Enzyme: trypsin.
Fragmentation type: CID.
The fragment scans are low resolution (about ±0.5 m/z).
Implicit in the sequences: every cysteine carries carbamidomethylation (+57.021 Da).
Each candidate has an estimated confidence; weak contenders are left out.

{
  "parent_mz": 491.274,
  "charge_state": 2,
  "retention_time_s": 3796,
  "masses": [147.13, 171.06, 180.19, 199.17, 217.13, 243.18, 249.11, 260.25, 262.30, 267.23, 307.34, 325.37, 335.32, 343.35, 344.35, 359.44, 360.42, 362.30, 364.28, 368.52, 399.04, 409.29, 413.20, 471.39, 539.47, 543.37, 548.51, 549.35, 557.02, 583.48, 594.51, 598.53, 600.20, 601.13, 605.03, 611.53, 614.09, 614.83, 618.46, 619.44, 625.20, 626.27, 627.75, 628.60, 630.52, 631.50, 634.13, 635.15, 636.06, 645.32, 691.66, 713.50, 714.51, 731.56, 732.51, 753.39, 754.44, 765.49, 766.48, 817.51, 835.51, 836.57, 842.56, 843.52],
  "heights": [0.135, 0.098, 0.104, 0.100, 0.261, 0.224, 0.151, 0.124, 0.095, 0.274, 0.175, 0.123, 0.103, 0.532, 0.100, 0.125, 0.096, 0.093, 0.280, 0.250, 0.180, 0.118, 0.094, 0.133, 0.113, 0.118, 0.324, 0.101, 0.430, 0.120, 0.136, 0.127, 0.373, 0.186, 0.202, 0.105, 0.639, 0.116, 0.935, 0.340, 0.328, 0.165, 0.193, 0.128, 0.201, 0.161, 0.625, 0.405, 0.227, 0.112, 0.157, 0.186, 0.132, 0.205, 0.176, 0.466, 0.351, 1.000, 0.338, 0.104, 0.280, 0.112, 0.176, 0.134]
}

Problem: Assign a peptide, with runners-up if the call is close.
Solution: TDFFKPVK
Conf.: 0.99

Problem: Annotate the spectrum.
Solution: {"147.13": "y(1)", "199.17": "b(2)-H2O", "217.13": "b(2)", "343.35": "y(3)", "364.28": "b(3)", "471.39": "y(4)", "618.46": "y(5)", "619.44": "y(5) iso1", "765.49": "y(6)", "766.48": "y(6) iso1", "817.51": "b(7)-H2O", "835.51": "b(7)", "836.57": "b(7) iso1"}

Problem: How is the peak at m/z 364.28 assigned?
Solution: The signal at m/z 364.28 corresponds to b(3), namely the first 3 residues (TDF), charge 1+.

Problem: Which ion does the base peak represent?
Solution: m/z 765.49 is identified as y(6), representing the last 6 residues (FFKPVK), charge 1+.

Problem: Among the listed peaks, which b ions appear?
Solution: b2, b3 and b7.